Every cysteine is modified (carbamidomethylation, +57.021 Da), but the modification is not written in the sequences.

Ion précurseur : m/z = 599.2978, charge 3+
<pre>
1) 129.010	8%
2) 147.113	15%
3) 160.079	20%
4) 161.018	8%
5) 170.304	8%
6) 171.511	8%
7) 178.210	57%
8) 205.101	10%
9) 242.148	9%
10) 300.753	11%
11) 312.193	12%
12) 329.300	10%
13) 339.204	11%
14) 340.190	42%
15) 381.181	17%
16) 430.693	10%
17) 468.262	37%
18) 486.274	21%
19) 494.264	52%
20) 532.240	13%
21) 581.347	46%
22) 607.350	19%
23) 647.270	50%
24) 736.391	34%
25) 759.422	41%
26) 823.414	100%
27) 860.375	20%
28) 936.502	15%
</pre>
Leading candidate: MTLADDVNLSELIM[Oxidation]SK
Reliability: firm
Modified residues: oxidation on M14; Monoisotopic mass: 1794.8743 Da; Explained intensity: 55%; Backbone bonds with an ion: 9 of 15; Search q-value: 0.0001; Stretches of unproven order: M1-D5, V7-N8, M14-S15
Fragment assignments:
* 823.414 = y7
* 494.264 = y4
* 647.270 = b6
* 759.422 = y7-CH4SO
* 736.391 = y6
* 860.375 = b8
* 607.350 = y5
* 381.181 = y3
* 936.502 = y8
* 147.113 = y1
* 532.240 = b5
* 205.101 = a2

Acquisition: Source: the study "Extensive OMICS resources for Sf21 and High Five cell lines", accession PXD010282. The study covers Spodoptera frugiperda and Trichoplusia ni. enzyme=trypsin. Where isotope peaks gave a fragment's charge, it was converted to its singly charged m/z.